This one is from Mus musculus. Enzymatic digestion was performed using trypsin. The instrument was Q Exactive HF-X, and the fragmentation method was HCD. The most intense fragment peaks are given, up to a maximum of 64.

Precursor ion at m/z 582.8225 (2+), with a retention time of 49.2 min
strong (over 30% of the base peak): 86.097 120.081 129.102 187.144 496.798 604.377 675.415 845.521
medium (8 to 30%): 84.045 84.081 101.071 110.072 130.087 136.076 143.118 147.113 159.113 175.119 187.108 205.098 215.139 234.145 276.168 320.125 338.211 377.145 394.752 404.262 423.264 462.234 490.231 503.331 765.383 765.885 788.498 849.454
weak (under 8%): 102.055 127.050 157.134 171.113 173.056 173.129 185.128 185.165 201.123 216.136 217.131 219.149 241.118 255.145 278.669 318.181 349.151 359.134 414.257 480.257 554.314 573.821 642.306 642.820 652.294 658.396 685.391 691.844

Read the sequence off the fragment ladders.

Precursor m/z = 582.8225, charge = 2+, neutral mass = 1163.630 Da.

y ladder, starting at 19.018 for water plus a proton, read from the C-terminus:
y1 175.119: +156.101 = R
y2 276.168: +101.049 = T
y3 404.262: +128.094 = K
y4 503.331: +99.069 = V
y5 604.377: +101.046 = T
y6 675.415: +71.038 = A
y7 788.498: +113.083 = L/I
y8 845.521: +57.023 = G
The last y ion falls 319.12 short of MH+, which corresponds to a gap (residues unknown)

Reading the b ions from the N-terminus, with a proton (1.007) as the start:
b2 173.056: +172.049 = a gap (could be D + G, in either order)
b3 320.125: +147.069 = F
b4 377.145: +57.020 = G
b5 490.231: +113.086 = L/I

Result: {172.049}FGLATVKTR, incomplete where a mass is shown. Each L may be isoleucine.

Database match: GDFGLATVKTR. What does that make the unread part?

GD weighs 172.048, for the gap of 172.049.
Total: 1163.630 Da calculated, 1163.630 Da from the precursor.

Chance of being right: 99%
Peak assignments: F immonium (120.081) | y6 (675.415) | y5 (604.377) | L/I immonium (86.097) | y9(2+) (496.798) | y8 (845.521) | b4 (377.145) | K-NH3 immonium (84.081) | y8(2+) (423.264) | y7 (788.498) | y3 (404.262) | y4 (503.331) | y1 (175.119) | y7(2+) (394.752) | a5 (462.234) | y6(2+) (338.211) | y2 (276.168) | b3 (320.125) | internal-GL-CO (143.118) | internal-FG (205.098) | b5 (490.231) | internal-FGL (318.181) | internal-LA-CO (157.134) | internal-LA (185.128) | internal-GL (171.113) | b4-H2O (359.134) | b2 (173.056) | internal-TV (201.123) | a4 (349.151) | precursor-H2O(2+) (573.821) | internal-TV-CO (173.129) | y8-H2O(2+) (414.257) | y10(2+) (554.314)